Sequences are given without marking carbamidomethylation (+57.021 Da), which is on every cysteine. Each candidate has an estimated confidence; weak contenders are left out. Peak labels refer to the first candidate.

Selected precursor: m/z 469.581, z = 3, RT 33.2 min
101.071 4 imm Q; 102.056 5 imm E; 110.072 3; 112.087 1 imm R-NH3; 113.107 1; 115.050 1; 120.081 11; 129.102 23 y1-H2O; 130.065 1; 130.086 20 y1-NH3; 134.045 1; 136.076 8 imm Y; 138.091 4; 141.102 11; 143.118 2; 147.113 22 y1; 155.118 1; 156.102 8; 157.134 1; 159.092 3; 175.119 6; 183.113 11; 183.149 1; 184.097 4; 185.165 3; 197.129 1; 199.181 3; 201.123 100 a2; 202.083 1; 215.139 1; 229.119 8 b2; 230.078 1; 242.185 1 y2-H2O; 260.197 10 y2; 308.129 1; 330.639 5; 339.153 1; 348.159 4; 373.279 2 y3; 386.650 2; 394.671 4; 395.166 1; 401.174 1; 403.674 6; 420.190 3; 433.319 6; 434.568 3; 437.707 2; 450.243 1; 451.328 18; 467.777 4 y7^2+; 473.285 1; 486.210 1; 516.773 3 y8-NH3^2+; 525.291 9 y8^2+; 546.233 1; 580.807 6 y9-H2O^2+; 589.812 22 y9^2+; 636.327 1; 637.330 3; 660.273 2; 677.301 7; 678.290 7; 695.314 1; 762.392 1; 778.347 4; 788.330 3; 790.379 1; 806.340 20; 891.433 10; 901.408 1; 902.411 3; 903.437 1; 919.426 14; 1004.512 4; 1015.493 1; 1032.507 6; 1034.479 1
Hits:
- DLEDRYNQLLK 99%
Mods: none
Elemental formula: C61H99N17O21
Theoretical neutral mass: 1405.7201 Da
Protein match: Girdin (CCDC88A, Q3V6T2)
Residues: 1197-1207
Taxon: Homo sapiens
Residues whose order the peaks leave open: D1-L2, R5-Q8

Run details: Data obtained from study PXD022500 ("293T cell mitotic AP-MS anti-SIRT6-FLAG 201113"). The specimen is from Homo sapiens. Conditions of this sample: strain: HEK293T; material: cells; treatment: paclitaxel (mitotic arrest); time: mitosis; medium: DMEM with 10% fetal bovine serum; extract: anti-FLAG immunoprecipitation, in-gel digest. Protease for the digest: trypsin. Peptides were fragmented with HCD and the spectra were recorded on Q Exactive HF.